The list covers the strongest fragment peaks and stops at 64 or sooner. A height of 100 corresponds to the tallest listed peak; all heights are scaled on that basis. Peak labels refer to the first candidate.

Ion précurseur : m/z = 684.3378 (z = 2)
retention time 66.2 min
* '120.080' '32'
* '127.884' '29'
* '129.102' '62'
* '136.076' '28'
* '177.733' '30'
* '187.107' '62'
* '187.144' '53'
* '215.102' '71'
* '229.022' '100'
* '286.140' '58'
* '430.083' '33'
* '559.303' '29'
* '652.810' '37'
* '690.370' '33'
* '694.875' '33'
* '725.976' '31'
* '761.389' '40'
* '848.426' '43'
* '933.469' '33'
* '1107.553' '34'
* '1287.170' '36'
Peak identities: 129.10 y(1)-H2O+, 136.08 imm(Y), 187.11 a(2)+, 215.10 b(2)+, 286.14 b(3)+, 690.37 y(6)+, 761.39 y(7)+, 848.43 y(8)+
Peptide: DVAAYSASLEDVK
Certainty: 90%
Modifications: none | Calculated monoisotopic mass: 1366.6616 Da | Cleavages seen: 5 of 12 | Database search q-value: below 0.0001 | From protein: Tuberin (TSC2, P49815) | Protein positions: 549-561 | Taxon: Homo sapiens | Measured neutral mass: 1366.661 Da

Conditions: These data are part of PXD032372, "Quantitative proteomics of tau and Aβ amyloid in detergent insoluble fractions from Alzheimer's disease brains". The sample derives from Homo sapiens. Sample conditions: material: frontal cortex; clinical group: Alzheimer's disease. Protease: trypsin. Setup: Orbitrap Eclipse, HCD.